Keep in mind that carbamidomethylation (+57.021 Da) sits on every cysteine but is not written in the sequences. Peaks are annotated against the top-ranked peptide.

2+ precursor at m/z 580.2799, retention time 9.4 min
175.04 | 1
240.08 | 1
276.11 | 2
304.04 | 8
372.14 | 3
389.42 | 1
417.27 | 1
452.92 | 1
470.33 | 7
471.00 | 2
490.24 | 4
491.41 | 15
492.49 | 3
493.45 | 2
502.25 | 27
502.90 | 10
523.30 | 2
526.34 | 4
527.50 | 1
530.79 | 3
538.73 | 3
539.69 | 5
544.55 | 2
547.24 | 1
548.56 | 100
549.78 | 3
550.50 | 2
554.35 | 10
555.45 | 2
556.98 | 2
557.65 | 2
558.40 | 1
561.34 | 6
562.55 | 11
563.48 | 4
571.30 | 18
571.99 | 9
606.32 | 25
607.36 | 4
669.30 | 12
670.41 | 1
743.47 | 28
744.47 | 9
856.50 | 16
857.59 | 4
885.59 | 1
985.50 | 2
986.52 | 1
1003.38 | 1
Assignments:
y6: 743.47
y8²⁺: 502.25
y5: 606.32
precursor-H2O²⁺: 571.30
y7: 856.50
y4: 491.41
b6: 669.30
b5: 554.35
y6 13C: 744.47
b3 or y5²⁺: 304.04
y5 13C: 607.36
y7 13C: 857.59
a5: 526.34
y6²⁺: 372.14
y4 13C: 492.49
b5 13C: 555.45
b6 13C: 670.41
Leading candidate: GVM(+15.99)IHDSQTR
Chance of being right: 0.99
Lower-ranked matches: -
Modifications: oxidation on M3
Elemental formula: C46H78N16O17S
Mass error: +0.1 ppm
Share of listed intensity explained: 49%
Cleavages seen: 5 of 9
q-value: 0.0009

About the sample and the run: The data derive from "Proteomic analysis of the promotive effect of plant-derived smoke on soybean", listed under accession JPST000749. Sample details: organism: Glycine max (soybean). The digesting enzyme was trypsin. Mass spectrometer used: LTQ Orbitrap. Fragment masses are of low resolution, good to about 0.5 m/z.